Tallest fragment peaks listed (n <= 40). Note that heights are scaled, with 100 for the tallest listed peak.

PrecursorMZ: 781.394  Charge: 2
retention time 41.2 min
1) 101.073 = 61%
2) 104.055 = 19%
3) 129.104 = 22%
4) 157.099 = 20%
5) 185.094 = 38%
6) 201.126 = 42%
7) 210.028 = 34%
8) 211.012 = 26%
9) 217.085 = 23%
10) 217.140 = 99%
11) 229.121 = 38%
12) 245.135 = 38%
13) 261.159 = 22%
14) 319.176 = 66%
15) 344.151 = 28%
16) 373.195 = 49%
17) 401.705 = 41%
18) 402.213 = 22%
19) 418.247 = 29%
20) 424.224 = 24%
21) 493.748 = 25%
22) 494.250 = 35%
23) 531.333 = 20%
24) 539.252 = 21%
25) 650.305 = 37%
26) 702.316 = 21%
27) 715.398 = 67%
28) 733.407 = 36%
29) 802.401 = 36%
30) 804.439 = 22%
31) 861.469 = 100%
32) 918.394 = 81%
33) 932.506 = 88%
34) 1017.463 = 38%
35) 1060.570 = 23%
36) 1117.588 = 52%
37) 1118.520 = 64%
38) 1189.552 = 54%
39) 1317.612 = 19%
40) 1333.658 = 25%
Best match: VEDTGQAGAW[Oxidation]LVSGR, highly likely
Cleavages seen: 11 of 14
Neutral mass: 1560.773 Da
Assignments: 319.176 y3, 418.247 y4, 531.333 y5, 733.407 y6, 804.439 y7, 861.469 y8, 932.506 y9, 1060.570 y10, 1117.588 y11, 1333.658 y13, 229.121 b2, 344.151 b3, 715.398 y6-H2O, 201.126 a2, 101.073 Q immonium

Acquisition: Recorded for this sample: material: bacterial cells; medium: meat simulation medium; time: exponential growth phase. Digestion enzyme: trypsin. MS instrument: Q Exactive HF-X | fragmentation: HCD.